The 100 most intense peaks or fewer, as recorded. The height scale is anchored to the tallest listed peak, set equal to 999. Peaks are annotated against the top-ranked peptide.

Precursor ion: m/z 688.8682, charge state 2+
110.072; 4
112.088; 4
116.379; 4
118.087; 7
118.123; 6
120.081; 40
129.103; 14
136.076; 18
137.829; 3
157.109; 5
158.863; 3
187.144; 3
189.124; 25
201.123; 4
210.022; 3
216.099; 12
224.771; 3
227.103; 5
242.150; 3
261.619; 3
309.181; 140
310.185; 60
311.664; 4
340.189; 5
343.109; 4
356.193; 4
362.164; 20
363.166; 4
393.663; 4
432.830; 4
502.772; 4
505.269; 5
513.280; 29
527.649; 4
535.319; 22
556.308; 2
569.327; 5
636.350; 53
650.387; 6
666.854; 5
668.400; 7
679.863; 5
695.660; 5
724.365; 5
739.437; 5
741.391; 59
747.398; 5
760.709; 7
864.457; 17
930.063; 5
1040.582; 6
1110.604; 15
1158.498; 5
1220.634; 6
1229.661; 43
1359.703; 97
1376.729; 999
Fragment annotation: y5 = 636.35, y7 +LD = 864.46, y10 +QID = 1220.63, b4 = 513.28, b6 +LD = 741.39, b9 +VNR = 1110.60, b6-NH3 = 724.37, precursor-H2O(2+) = 679.86, precursor = 1376.73, imm. R-NH3 = 112.09, imm. F = 120.08
Peptide matches:
#1 RQIDLDVNRTF | strong, 90%
Modified residues: none | Formula: C59H97N19O19 | Calculated monoisotopic mass: 1375.7208 Da | Bonds covered: 4 of 10 | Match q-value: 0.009 | Organism: Homo sapiens

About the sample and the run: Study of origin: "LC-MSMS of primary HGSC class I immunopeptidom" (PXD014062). In terms of species, the sample is from Homo sapiens. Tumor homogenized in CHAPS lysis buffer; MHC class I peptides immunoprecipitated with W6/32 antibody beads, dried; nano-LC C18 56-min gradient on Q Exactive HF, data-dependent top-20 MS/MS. Sample details: material: ovarian tumor tissue; clinical group: high-grade serous ovarian carcinoma; extract: MHC class I immunoprecipitated peptides (W6/32). These are peptides measured without any protease digest. Instrument used: Q Exactive HF.